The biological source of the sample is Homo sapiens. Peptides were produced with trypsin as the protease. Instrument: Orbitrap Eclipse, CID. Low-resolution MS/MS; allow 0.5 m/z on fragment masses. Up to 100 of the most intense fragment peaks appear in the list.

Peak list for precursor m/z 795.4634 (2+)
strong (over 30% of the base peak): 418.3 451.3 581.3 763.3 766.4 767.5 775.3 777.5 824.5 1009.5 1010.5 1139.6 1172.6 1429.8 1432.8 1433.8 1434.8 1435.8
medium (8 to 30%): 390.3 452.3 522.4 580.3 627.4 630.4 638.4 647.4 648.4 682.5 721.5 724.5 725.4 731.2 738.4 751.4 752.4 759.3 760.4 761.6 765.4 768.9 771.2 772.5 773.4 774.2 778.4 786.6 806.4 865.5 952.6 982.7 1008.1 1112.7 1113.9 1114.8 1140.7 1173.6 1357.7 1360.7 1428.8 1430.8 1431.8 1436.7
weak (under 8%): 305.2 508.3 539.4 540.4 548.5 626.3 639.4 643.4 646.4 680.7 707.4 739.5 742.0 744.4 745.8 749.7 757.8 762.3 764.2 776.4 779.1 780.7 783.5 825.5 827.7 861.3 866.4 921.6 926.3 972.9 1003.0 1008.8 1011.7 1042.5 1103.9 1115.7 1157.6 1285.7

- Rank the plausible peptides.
  * (+304.21)-IYGSVWEK(+304.21), probability 99%

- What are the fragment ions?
  1172.6 → y7
766.4 → y3
418.3 → b1
451.3 → y1
1009.5 → y6
1139.6 → b7
581.3 → b2
824.5 → b5
1173.6 → y7 13C
580.3 → y2
786.6 → precursor-H2O 2+
725.4 → b4
390.3 → a1
865.5 → y4
952.6 → y5
806.4 → b5-H2O
638.4 → b3
452.3 → y1 13C
1140.7 → b7 13C
707.4 → b4-H2O
866.4 → y4 13C
825.5 → b5 13C

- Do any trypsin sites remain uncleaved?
  No missed cleavages.

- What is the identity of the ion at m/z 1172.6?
  The signal at m/z 1172.6 corresponds to y7, namely the last 7 residues (YGSVWEK), charge 1+.

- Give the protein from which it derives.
  Sphingomyelin synthase-related protein 1 (SAMD8, Q96LT4), residues 265 to 272.

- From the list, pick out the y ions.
  y1, y2, y3, y4, y5, y6 and y7.